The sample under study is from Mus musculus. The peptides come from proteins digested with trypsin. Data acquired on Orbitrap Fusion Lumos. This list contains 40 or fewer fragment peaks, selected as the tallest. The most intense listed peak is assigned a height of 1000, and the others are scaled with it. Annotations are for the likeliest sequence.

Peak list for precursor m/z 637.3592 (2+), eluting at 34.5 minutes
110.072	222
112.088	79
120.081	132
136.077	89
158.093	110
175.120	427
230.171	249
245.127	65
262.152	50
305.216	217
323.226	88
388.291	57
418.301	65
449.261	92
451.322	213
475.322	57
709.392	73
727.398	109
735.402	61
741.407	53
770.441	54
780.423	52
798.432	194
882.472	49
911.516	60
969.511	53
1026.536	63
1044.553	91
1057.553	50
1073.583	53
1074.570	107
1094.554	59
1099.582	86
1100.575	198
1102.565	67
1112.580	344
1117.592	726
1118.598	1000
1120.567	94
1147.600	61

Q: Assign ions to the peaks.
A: 175.120 (y(1)) | 262.152 (y(2)) | 735.402 (y(7)) | 882.472 (y(8)) | 727.398 (b(4)) | 798.432 (b(5)) | 911.516 (b(6)) | 158.093 (y(1)-NH3) | 245.127 (y(2)-NH3) | 709.392 (b(4)-H2O) | 780.423 (b(5)-H2O) | 770.441 (a(5)) | 112.088 (imm(R-NH3)) | 120.081 (imm(F)) | 305.216 (whole tag)

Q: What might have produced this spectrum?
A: [+304.2071]-SFTSALTSR (0.99)

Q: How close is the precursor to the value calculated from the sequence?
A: m/z (calc) = 637.3572; error = +3.1 ppm.

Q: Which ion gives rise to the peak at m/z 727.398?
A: m/z 727.398 is identified as b(4), representing the first 4 residues (SFTS), charge 1+.

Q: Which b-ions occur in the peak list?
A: b4, b5 and b6.

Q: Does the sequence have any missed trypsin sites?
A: Count: 0.